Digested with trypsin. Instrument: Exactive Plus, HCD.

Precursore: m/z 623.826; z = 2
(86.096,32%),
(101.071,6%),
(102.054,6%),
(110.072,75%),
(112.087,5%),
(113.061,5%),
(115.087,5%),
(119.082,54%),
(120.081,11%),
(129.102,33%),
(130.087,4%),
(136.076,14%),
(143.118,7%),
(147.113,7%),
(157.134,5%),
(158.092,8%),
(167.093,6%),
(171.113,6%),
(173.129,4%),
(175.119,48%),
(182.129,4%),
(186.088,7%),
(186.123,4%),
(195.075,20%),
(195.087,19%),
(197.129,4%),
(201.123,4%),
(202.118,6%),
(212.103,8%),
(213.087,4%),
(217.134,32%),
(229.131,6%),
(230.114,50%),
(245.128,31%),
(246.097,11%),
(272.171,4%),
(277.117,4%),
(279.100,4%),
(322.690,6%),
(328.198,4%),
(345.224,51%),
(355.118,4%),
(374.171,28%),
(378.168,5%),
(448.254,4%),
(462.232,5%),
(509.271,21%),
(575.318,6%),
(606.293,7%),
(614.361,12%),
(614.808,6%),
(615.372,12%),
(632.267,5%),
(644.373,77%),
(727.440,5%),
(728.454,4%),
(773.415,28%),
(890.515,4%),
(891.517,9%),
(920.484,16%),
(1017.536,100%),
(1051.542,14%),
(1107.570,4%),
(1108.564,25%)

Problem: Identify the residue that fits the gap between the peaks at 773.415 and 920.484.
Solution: They sit 147.069 apart, and that matches phenylalanine (F) (residue mass 147.068).

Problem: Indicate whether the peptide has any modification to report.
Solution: Nope.

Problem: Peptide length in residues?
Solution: It contains 11 residues.

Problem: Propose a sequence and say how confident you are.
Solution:
- TQPFEPVATTR | almost certain

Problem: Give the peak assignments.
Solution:
m/z 175.119: y(1)
m/z 448.254: y(4)
m/z 644.373: y(6)
m/z 322.690: y(6)(2+)
m/z 773.415: y(7)
m/z 920.484: y(8)
m/z 1017.536: y(9)
m/z 509.271: y(9)(2+)
m/z 230.114: b(2)
m/z 158.092: y(1)-NH3
m/z 212.103: b(2)-H2O
m/z 213.087: b(2)-NH3
m/z 202.118: a(2)
m/z 374.171: internal-PFE
m/z 101.071: Imm-Q
m/z 102.054: Imm-E
m/z 112.087: Imm-R-NH3
m/z 120.081: Imm-F

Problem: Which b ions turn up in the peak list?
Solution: b2.

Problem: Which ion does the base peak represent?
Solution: m/z 1017.536 is identified as y(9), representing the last 9 residues (PFEPVATTR), charge 1+.

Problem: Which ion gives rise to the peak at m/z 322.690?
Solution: m/z 322.690 is y(6)(2+): the last 6 residues (PVATTR), charge 2+.